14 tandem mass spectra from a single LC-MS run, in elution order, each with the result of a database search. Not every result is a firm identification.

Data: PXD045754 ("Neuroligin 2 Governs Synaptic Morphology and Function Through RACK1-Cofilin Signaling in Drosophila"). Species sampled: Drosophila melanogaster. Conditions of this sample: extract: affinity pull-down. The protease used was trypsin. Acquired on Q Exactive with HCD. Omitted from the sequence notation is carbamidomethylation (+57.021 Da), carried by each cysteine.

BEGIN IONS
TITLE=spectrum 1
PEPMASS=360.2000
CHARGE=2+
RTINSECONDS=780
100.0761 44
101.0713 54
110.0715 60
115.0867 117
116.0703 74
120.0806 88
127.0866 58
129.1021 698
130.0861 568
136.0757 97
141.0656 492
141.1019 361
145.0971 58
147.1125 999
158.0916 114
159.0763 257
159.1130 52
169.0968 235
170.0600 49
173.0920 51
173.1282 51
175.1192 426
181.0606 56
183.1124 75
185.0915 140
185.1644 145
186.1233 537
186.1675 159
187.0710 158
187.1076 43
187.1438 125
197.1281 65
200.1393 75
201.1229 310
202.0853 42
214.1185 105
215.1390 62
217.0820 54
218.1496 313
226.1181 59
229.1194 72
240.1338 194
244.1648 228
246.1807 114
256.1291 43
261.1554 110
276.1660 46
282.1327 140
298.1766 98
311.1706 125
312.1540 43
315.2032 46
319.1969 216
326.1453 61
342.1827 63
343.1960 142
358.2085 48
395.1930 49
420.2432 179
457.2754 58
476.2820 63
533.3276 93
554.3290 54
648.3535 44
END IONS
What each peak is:
129.1021	y1-H2O
130.0861	y1-NH3
147.1125	y1
159.0763	a2
187.0710	b2
200.1393	y2-H2O
201.1229	y2-NH3
218.1496	y2
319.1969	y3
420.2432	y4
533.3276	y5
648.3535	y6
Peptide call: ADLTTAK (secure, 98%)

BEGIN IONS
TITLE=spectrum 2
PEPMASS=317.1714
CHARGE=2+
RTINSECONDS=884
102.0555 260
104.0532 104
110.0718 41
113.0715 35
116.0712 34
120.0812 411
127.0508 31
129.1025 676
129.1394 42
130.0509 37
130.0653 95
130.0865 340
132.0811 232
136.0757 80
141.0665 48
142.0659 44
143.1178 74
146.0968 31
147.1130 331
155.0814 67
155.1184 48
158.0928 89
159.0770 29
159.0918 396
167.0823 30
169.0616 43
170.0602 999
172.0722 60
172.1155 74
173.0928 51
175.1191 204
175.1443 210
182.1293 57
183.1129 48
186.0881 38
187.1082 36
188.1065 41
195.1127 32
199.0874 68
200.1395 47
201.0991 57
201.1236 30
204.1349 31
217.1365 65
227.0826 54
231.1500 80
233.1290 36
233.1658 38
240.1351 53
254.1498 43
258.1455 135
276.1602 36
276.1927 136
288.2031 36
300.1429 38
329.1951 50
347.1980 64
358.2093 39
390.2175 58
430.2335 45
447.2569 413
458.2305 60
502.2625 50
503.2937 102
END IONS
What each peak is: none made
Peptide call: unknown

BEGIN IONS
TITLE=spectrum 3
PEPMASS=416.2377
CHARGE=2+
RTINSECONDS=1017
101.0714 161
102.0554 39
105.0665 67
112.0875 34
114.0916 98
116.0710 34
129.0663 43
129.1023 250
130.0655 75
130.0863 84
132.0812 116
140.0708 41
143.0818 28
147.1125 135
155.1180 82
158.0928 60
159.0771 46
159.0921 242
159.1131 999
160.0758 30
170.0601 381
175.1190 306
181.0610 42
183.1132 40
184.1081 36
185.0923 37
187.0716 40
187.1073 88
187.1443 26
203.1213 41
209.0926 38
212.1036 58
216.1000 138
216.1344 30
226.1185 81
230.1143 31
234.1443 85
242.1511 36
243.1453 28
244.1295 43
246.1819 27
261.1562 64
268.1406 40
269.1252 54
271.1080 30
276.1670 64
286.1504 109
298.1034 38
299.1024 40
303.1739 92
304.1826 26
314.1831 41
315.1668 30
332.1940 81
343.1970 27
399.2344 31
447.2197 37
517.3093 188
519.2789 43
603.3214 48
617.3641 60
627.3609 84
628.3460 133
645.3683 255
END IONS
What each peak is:
101.0714	immonium Q
129.1023	y1-H2O
130.0863	y1-NH3
147.1125	y1
159.1131	a2
187.1073	b2
243.1453	y3-H2O
244.1295	y3-NH3
261.1562	y3
314.1831	int(KQG)
315.1668	b3
517.3093	y5
628.3460	b6
645.3683	y6
Peptide call: VSQKQGGK (uncertain, 55%)

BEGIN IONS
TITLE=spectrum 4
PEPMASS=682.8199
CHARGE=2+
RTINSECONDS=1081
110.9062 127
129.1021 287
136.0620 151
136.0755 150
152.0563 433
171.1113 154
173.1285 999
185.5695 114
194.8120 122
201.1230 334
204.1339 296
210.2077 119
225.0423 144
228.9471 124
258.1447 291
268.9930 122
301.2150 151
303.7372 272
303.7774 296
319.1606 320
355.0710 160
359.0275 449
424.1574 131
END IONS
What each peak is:
129.1021	y1-H2O
173.1285	a2
201.1230	b2
204.1339	y2
258.1447	b3
319.1606	y3
Peptide call: SLGANSSTDNVDGK (uncertain, 55%)

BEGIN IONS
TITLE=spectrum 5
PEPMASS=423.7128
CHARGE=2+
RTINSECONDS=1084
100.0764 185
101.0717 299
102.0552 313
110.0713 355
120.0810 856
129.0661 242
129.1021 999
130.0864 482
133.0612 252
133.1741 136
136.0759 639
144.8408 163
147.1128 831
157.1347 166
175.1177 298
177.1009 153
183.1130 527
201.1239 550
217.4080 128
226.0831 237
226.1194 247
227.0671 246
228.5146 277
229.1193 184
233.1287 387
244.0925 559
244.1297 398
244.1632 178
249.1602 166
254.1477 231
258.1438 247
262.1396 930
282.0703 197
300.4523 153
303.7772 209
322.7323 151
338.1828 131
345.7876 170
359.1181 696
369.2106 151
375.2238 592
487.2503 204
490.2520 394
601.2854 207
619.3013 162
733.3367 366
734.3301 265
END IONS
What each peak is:
101.0717	immonium Q
129.1021	y1-H2O
130.0864	y1-NH3
147.1128	y1
201.1239	a2
229.1193	b2
244.1297	y2-H2O
262.1396	y2
359.1181	int(DQD)
375.2238	y3
490.2520	y4
601.2854	y5-NH3
733.3367	y6
Peptide call: LDQDLDK (probable, 95%)

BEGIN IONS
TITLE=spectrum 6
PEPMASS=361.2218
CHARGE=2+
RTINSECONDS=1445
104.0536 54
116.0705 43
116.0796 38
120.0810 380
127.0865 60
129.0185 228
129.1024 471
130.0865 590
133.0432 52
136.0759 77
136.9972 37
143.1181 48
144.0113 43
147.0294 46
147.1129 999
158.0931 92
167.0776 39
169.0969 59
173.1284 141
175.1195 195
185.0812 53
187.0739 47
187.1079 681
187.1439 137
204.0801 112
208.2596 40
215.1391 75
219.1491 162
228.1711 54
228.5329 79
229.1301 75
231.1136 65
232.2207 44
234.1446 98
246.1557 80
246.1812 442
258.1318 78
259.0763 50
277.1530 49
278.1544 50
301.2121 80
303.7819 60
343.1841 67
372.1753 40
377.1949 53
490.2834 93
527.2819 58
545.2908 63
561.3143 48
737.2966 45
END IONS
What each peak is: none made
Peptide call: none found

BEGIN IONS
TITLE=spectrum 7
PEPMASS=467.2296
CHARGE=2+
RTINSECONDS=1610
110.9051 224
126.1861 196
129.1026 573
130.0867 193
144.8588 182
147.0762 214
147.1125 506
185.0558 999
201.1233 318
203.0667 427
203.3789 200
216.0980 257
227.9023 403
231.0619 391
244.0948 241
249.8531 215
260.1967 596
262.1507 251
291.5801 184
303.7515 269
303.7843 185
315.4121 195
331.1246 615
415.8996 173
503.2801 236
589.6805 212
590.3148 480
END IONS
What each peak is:
129.1026	y1-H2O
130.0867	y1-NH3
147.1125	y1
203.0667	a2
216.0980	int(SGA)
231.0619	b2
244.0948	int(GAD)
260.1967	y2
331.1246	int(SGAD)
503.2801	y5
590.3148	y6
Peptide call: DDLSGADIK (probable, 95%)

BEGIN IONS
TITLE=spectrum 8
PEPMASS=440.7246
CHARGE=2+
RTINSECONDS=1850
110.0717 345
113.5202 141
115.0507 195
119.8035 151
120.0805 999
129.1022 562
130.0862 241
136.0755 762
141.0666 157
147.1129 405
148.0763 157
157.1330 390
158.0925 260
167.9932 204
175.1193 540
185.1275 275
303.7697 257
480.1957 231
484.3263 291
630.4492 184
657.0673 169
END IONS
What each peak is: none made
Peptide call: none found

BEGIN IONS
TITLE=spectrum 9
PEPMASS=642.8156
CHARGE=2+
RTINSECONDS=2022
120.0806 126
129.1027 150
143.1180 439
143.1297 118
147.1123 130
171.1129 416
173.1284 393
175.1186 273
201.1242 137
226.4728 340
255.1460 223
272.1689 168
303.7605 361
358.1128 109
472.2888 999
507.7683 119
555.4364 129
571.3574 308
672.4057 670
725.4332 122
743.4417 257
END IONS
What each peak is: none made
Peptide call: no confident match

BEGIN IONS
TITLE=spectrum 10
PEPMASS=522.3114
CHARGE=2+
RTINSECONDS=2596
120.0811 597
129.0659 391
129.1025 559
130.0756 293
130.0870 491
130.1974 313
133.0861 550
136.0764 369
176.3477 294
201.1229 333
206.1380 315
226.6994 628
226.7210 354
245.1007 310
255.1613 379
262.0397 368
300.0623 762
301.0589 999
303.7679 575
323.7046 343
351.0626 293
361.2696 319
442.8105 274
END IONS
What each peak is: none made
Peptide call: unidentified

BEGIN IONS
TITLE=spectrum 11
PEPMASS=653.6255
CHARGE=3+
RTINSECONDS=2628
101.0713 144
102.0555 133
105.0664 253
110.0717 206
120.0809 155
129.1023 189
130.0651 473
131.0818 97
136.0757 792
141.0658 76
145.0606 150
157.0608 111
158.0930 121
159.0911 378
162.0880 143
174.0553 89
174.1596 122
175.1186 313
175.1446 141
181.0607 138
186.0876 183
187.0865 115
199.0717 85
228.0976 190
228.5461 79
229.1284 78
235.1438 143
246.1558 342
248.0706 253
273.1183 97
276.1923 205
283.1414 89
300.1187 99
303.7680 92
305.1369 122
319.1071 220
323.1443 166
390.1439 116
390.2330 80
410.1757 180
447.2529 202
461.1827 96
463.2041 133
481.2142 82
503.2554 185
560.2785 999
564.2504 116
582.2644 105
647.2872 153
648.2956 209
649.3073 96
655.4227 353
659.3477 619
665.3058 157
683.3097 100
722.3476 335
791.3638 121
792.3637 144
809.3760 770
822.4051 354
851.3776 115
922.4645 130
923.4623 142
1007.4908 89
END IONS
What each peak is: none made
Peptide call: not identified

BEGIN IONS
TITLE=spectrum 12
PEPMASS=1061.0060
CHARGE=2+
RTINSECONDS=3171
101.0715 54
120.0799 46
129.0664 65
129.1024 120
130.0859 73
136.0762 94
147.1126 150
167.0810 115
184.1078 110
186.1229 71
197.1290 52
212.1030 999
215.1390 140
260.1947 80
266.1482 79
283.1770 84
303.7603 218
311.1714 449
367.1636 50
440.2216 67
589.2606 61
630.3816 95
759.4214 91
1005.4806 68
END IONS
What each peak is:
101.0715	immonium Q
129.1024	y1-H2O
130.0859	y1-NH3
136.0762	immonium Y
147.1126	y1
215.1390	a2
260.1947	y2
311.1714	int(PNV)
589.2606	int(PNVYD)
630.3816	y5
759.4214	y6
1005.4806	y8
Peptide call: EIPNVYDGDLMDEEQILK (probable, 90%)

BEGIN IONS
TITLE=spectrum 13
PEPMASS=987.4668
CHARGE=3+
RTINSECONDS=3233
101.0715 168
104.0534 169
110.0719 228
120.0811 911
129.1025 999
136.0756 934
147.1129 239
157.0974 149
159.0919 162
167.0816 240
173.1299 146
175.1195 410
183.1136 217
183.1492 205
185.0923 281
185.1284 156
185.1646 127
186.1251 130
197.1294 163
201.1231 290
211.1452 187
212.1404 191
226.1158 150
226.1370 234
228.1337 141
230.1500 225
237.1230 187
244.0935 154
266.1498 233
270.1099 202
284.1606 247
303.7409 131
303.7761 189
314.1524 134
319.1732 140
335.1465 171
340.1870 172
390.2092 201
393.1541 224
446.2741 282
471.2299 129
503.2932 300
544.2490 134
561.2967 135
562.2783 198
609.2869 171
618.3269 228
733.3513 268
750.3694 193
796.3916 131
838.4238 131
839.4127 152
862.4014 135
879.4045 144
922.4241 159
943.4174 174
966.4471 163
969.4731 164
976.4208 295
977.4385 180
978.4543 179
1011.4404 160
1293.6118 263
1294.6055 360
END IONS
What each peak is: none made
Peptide call: none found

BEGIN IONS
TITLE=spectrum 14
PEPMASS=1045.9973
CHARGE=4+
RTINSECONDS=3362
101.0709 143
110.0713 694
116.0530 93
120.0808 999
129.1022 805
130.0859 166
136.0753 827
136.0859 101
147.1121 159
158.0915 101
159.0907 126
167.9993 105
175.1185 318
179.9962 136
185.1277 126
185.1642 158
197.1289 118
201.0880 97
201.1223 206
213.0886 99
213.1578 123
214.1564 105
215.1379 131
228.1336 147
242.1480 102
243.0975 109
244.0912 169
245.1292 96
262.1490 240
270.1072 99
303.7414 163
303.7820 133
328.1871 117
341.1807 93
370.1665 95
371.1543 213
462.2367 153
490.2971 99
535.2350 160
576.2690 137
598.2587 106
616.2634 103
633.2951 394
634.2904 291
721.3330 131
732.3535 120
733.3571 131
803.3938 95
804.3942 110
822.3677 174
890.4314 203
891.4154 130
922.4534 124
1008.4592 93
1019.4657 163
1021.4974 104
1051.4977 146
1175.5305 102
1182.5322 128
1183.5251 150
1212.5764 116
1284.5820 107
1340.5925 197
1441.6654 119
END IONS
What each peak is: none made
Peptide call: no peptide assigned